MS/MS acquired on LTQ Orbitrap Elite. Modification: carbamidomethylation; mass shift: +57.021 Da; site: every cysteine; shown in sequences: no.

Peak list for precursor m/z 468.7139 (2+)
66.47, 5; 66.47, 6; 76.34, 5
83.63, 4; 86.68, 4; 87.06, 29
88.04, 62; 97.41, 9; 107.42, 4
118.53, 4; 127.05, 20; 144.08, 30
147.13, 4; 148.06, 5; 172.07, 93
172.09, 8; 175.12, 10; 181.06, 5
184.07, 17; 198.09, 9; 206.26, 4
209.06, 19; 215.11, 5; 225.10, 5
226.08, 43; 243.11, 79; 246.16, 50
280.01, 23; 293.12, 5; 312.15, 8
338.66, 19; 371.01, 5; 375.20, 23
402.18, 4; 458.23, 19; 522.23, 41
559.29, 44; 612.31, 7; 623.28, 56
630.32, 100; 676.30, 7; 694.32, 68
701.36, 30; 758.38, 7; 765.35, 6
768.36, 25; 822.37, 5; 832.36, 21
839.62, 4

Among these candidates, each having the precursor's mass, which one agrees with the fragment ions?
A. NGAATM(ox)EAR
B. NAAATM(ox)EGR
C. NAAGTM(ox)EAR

A
b and y ions matched in the spectrum: 11 for A, 2 for B and 7 for C.

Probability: 99%
Fragment ions: a1 at 87.06, a2 at 144.08, b2 at 172.07, y1 at 175.12, a3 at 215.11, b3-18 at 225.10, b3-17 at 226.08, b3 at 243.11, y2 at 246.16, y5(2+) at 312.15, y6-18(2+) at 338.66, y3 at 375.20, y4-64 at 458.23, y4 at 522.23, y5-64 at 559.29, y5 at 623.28, y6-64 at 630.32, y6-18 at 676.30, y6 at 694.32, y7-64 at 701.36, y8-64 at 758.38, y7 at 765.35, y8 at 822.37